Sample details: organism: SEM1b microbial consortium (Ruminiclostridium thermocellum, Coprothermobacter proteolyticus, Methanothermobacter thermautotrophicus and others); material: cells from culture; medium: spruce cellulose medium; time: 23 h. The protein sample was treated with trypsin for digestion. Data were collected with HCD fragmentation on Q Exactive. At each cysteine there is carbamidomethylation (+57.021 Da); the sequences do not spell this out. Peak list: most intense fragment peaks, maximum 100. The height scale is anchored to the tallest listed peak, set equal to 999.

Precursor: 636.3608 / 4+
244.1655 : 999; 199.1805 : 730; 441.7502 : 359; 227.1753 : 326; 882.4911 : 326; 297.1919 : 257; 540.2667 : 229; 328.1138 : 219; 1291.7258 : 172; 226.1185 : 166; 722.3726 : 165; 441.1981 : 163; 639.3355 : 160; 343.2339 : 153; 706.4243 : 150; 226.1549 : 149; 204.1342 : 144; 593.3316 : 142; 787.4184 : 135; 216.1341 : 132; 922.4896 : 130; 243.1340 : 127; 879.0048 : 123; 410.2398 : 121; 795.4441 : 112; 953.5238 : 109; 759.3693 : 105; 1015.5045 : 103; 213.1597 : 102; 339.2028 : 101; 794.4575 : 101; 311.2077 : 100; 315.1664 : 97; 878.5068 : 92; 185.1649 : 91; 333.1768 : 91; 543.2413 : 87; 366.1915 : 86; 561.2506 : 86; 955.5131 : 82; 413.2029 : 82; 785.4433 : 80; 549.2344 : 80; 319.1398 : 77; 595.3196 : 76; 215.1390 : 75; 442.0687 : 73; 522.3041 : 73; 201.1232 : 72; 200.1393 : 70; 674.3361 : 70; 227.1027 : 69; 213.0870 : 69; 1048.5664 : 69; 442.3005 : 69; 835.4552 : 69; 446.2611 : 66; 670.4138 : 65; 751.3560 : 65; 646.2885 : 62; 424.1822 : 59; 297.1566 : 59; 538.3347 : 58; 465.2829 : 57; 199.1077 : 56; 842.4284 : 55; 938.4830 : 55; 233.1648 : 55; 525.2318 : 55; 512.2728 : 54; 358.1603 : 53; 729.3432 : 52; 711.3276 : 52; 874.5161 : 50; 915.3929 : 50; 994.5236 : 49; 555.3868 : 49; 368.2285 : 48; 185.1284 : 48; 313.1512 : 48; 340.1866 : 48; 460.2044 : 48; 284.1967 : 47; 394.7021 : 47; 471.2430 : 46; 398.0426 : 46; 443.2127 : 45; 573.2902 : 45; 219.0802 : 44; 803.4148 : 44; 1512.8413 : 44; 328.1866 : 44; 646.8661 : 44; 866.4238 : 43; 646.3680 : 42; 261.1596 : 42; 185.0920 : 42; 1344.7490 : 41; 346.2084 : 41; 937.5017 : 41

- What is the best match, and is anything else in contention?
  ILEDSKTPAPAKPGAIAPDDIVVPK
Estimated probability: 0.99
Close rivals: none

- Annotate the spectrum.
  244.1655 [y2], 343.2339 [y3], 442.3005 [y4], 555.3868 [y5], 670.4138 [y6], 785.4433 [y7], 882.4911 [y8], 441.7502 [y8^2], 953.5238 [y9], 1291.7258 [y13], 646.3680 [y13^2], 794.4575 [y16^2], 878.5068 [y18^2], 227.1753 [b2], 471.2430 [b4], 787.4184 [b7], 955.5131 [b9], 795.4441 [b16^2], 994.5236 [b20^2], 226.1549 [y2-H2O], 540.2667 [b5-H2O], 937.5017 [b9-H2O], 938.4830 [b9-NH3], 199.1805 [a2], 185.0920 [PD-CO internal], 185.1284 [AI internal], 185.1649 [IV-CO internal], 199.1077 [TP internal], 200.1393 [AK internal], 213.0870 [PD internal], 213.1597 [IV internal], 215.1390 [LE-CO internal], 216.1341 [SK internal], 226.1185 [PGA internal], 243.1340 [LE internal], 297.1919 [PAK internal], 328.1138 [PDD internal], 328.1866 [DIV internal], 339.2028 [PGAI internal], 358.1603 [LED internal], 368.2285 [APAK internal], 410.2398 [PGAIA internal], 441.1981 [PDDI internal], 443.2127 [DDIV internal], 460.2044 [EDSK internal], 465.2829 [PAPAK internal], 522.3041 [PAKPGA internal], 639.3355 [PDDIVV internal], 646.8661 [y13^2 iso1], 879.0048 [y18^2 iso1]

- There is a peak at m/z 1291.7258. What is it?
  Ion y13 is the peak at m/z 1291.7258: the last 13 residues (PGAIAPDDIVVPK), charge 1+.